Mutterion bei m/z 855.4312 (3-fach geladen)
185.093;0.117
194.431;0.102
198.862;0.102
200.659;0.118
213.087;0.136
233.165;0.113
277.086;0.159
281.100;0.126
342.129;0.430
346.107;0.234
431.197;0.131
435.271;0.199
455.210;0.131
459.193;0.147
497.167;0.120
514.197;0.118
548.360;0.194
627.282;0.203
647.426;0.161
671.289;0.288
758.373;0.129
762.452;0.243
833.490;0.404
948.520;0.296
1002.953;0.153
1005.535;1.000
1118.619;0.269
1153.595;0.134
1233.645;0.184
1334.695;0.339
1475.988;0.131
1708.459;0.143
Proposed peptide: EM[+15.9949]SLLSVPDEITDLGDADVIFIR, probability 0.99
Modifications: oxidation on M2 | Calculated monoisotopic mass: 2563.2727 Da | Mass error: -0.4 ppm | Share of listed intensity explained: 71% | From protein: Uncharacterized protein (CT0487, Q8KF45) | Observed mass: 2563.272 Da
Peak annotations:
213.087 b2-64
277.086 b2
342.129 PDE internal
346.107 b3-18
435.271 y3
459.193 b4-18
548.360 y4
647.426 y5
671.289 PDEITD internal
758.373 b7-18
762.452 y6
833.490 y7
948.520 y8
1005.535 y9
1118.619 y10
1233.645 y11
1334.695 y12

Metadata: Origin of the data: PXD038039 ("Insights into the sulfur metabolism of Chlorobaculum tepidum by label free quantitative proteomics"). The biological material was derived from Chlorobaculum tepidum TLS. Sample details: material: whole cell lysate; time: 40 hours post incubation. enzyme=trypsin. Which fragmentation method? HCD.